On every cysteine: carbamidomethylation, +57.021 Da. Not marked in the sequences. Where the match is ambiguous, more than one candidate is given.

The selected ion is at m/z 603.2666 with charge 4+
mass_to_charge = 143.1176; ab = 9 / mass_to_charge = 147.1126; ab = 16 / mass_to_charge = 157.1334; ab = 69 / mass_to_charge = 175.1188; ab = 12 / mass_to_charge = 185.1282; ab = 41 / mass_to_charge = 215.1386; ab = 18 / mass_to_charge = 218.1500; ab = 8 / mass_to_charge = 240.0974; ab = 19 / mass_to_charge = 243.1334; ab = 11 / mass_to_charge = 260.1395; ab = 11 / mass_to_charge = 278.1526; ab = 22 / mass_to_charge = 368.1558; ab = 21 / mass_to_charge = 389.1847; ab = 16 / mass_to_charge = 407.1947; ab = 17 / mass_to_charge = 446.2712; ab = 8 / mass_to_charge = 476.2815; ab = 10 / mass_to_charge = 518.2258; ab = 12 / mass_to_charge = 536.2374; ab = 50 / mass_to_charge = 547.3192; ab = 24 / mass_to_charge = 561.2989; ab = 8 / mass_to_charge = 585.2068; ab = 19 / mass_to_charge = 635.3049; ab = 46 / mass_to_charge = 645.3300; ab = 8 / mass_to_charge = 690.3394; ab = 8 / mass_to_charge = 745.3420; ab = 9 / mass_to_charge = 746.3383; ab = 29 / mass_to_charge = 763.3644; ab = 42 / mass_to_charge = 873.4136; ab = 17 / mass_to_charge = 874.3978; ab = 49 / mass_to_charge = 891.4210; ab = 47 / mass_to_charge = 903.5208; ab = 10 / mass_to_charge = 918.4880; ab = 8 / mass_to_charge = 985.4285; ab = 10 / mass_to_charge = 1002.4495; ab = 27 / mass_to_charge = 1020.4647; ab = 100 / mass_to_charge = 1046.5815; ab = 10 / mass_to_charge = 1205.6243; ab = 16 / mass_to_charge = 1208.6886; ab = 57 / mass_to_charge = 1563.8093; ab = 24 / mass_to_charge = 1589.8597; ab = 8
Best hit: TWHPEHFVCTHCQEEIGSR (60%)
Measured neutral mass: 2409.037 Da
Peak annotations:
ion	m/z
y1	175.1188
a2	260.1395
y5	561.2989
y6	690.3394

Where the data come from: Origin (species): Homo sapiens. The sample: material: kidney glomeruli (laser-microdissected, FFPE biopsy); clinical group: membranous nephropathy. Proteins were proteolysed with trypsin. Spectra from Q Exactive.